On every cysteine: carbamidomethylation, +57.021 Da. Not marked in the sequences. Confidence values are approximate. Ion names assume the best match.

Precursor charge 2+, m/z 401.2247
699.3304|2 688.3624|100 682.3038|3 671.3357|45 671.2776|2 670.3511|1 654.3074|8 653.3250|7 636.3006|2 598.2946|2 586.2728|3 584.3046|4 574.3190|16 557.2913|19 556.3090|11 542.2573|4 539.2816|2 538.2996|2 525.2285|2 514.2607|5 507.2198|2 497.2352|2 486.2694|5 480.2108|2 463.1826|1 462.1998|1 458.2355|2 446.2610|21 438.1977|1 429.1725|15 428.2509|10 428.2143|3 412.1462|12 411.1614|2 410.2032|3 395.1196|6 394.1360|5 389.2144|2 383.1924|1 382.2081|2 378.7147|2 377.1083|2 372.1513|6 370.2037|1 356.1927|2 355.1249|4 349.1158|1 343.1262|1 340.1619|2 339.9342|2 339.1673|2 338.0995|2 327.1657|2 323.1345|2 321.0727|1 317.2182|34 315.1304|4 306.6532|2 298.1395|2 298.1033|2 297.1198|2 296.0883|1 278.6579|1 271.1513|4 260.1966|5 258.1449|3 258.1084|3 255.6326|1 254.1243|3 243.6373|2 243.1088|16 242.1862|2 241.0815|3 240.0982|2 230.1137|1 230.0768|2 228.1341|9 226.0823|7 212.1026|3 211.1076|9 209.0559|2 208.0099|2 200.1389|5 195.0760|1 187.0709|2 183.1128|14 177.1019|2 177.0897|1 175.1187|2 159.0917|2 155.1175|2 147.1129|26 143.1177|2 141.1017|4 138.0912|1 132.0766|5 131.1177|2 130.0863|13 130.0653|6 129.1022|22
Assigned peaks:
147.1129 y_1
260.1966 y_2
317.2182 y_3
446.2610 y_4
574.3190 y_5
688.3624 y_6
228.1341 b_2
356.1927 b_3
542.2573 b_5
129.1022 y_1-H2O
130.0863 y_1-NH3
242.1862 y_2-H2O
428.2509 y_4-H2O
556.3090 y_5-H2O
557.2913 y_5-NH3
278.6579 y_5-H2O²⁺
670.3511 y_6-H2O
671.3357 y_6-NH3
211.1076 b_2-NH3
339.1673 b_3-NH3
525.2285 b_5-NH3
200.1389 a_2
514.2607 a_5
187.0709 int EG
230.1137 int QE-CO
240.0982 int QE-H2O
243.1088 int NQ
258.1084 int QE
297.1198 int QEG-H2O
315.1304 int QEG
372.1513 int NQE
428.2143 int QEGL
429.1725 int NQEG
Peptide candidates:
  INQEGLK: 0.90
Mods: none | Calculated mass: 800.4392 Da | Error: -5.4 ppm | Matched intensity: 68% | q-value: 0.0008 | Measured neutral mass: 800.435 Da

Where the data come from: Peptides were generated by digestion with trypsin. The spectra were recorded on Q Exactive.